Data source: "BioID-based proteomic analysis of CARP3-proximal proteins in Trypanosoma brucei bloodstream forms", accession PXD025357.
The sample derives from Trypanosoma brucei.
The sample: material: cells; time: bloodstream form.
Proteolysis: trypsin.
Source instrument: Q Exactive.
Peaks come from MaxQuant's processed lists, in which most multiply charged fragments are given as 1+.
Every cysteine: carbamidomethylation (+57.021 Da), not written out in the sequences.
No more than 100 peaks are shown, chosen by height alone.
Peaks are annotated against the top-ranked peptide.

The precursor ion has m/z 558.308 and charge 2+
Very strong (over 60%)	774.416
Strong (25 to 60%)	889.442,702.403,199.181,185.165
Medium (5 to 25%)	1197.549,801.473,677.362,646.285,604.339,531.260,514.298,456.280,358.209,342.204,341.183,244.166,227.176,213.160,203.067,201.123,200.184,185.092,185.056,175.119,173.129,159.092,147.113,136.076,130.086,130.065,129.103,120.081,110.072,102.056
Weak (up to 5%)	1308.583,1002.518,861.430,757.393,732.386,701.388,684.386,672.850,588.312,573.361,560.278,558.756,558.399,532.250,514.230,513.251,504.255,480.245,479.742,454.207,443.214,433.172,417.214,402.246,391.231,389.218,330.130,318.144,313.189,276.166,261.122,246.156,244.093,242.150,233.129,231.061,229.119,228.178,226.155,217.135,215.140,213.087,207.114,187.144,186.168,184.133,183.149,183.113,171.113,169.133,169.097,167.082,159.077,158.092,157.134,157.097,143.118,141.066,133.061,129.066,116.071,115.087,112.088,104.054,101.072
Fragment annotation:
m/z 147.11: y1
m/z 244.17: y2
m/z 358.21: y3
m/z 514.30: y5
m/z 677.36: y6
m/z 774.42: y7
m/z 889.44: y8
m/z 1002.52: y9
m/z 227.18: b2
m/z 342.20: b3
m/z 129.10: y1-H2O
m/z 130.09: y1-NH3
m/z 226.16: y2-H2O
m/z 341.18: y3-NH3
m/z 757.39: y7-NH3
m/z 199.18: a2
m/z 157.10: internal-GV
m/z 185.09: internal-DP-CO
m/z 201.12: internal-LD-CO
m/z 213.09: internal-DP
m/z 229.12: internal-LD
m/z 233.13: internal-PY-CO
m/z 261.12: internal-PY
m/z 318.14: internal-PYG
m/z 417.21: internal-PYGV
m/z 433.17: internal-DPYG
m/z 531.26: internal-PYGVN
m/z 136.08: Y immonium
m/z 200.18: a2 isotope
m/z 228.18: b2 isotope
Plausible peptides:
  LLDPYGVNPK, confident, 99%
PTMs: none | Elemental formula: C52H82N12O15 | Backbone bonds with an ion: 8 of 9 | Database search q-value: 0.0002 | Source protein: Proteasome subunit alpha type (Tb07.26A24.1040, Q57X58) | Measured neutral mass: 1114.601 Da | Residues the ladder does not order: G6-V7